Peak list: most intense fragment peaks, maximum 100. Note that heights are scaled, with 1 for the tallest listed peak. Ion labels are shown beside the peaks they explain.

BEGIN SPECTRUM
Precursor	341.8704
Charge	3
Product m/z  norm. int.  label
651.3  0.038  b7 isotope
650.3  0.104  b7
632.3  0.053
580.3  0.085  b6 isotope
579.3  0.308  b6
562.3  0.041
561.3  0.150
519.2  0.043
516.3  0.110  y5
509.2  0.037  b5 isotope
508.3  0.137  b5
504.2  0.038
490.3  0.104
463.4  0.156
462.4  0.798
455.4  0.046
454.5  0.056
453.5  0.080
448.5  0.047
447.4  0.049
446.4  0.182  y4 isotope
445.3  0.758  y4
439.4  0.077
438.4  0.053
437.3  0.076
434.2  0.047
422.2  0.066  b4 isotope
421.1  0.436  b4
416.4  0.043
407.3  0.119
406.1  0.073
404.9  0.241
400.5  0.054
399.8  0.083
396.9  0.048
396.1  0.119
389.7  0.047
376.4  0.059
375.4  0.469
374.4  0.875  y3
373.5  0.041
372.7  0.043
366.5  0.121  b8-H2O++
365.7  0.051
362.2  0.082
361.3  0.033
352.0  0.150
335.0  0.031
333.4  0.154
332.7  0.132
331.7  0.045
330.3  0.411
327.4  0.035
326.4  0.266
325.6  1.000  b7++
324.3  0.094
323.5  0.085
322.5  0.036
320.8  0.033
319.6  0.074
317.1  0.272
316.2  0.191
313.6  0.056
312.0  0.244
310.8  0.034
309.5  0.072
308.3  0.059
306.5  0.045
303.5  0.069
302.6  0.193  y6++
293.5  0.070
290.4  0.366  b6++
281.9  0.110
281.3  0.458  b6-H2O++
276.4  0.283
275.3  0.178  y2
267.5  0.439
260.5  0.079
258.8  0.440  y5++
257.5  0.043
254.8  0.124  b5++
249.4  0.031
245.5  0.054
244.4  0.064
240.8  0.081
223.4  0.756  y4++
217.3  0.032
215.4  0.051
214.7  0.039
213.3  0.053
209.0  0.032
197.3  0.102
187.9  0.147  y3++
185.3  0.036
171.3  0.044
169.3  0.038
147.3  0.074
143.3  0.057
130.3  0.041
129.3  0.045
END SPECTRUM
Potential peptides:
1) AHVLSAAVQK - 0.99
Elemental formula: C45H78N14O13; Calculated monoisotopic mass: 1022.5873 Da; Matched intensity: 46%; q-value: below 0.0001

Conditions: The biological source of the sample is Magallana gigas. Experimental condition: material: gill mitochondria; extract: phosphoprotein-enriched mitochondrial proteins. Protease for the digest: trypsin. Fragment masses are of low resolution, good to about 0.5 m/z.